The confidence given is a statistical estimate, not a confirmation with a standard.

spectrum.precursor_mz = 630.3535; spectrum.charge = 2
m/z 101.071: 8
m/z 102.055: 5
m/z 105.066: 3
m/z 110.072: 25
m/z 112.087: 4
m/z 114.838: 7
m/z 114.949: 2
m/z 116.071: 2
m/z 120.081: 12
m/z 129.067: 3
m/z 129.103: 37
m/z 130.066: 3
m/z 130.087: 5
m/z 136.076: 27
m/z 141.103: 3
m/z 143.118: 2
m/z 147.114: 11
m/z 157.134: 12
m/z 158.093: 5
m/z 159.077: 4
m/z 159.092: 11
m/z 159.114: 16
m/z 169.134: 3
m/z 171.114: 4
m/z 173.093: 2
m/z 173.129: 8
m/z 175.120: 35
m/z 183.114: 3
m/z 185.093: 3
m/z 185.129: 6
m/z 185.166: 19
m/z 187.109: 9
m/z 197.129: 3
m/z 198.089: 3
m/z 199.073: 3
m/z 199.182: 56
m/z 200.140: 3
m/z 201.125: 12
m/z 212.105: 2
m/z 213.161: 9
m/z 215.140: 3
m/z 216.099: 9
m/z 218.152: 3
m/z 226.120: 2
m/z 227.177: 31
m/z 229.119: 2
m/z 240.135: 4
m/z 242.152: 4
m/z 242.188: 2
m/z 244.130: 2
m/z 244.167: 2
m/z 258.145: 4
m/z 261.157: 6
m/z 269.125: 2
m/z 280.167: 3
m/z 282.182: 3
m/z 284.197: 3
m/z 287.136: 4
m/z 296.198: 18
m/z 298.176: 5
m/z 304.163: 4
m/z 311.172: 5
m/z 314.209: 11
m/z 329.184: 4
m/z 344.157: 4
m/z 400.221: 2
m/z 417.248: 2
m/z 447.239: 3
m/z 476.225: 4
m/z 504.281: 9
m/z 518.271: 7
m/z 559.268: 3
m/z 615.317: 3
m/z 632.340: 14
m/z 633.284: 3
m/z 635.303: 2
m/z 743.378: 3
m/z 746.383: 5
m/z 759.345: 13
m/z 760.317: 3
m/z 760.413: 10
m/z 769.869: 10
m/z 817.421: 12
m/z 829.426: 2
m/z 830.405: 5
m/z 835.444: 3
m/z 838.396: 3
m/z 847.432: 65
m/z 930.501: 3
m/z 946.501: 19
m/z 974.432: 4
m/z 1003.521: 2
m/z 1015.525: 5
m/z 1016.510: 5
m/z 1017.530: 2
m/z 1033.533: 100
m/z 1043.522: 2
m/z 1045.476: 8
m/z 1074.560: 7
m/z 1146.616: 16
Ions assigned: 1033.53 -> y9 | 847.43 -> y7 | 199.18 -> a2 | 175.12 -> y1 | 227.18 -> b2 | 946.50 -> y8 | 296.20 -> b3-H2O | 1146.62 -> y10 | 159.11 -> int. SV-CO | 632.34 -> y5 | 201.13 -> int. LS | 314.21 -> b3 | 216.10 -> int. SQ | 504.28 -> y4 | 187.11 -> int. SV | 101.07 -> Imm-Q | 173.13 -> int. LS-CO | 1016.51 -> y9-NH3 | 158.09 -> y1-NH3 | 1015.53 -> y9-H2O | 102.06 -> Imm-E | 311.17 -> int. QSL-H2O | 830.41 -> y7-NH3 | 329.18 -> int. QSL | 304.16 -> y2 | 344.16 -> int. SQQ | 112.09 -> Imm-R-NH3 | 287.14 -> y2-NH3 | 198.09 -> int. SQ-H2O | 183.11 -> int. LS-H2O | 743.38 -> y6-NH3 | 615.32 -> y5-NH3 | 417.25 -> y3 | 829.43 -> y7-H2O | 400.22 -> y3-NH3
Ranking:
* ILSVSQQSLER - very high, 99%
Modified residues: none | Elemental formula: C53H94N16O19 | Precursor error: +3.4 ppm | Matched intensity: 57% | Bond coverage: 9 of 10 | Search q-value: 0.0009 | Neutral mass: 1258.692 Da | Order not shown by the fragments: S5-Q6

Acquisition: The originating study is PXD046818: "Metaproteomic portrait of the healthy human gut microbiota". The sample: organism: human gut metagenome; material: feces; clinical group: healthy. Cleavage enzyme: trypsin. Setup: orbitrap, HCD.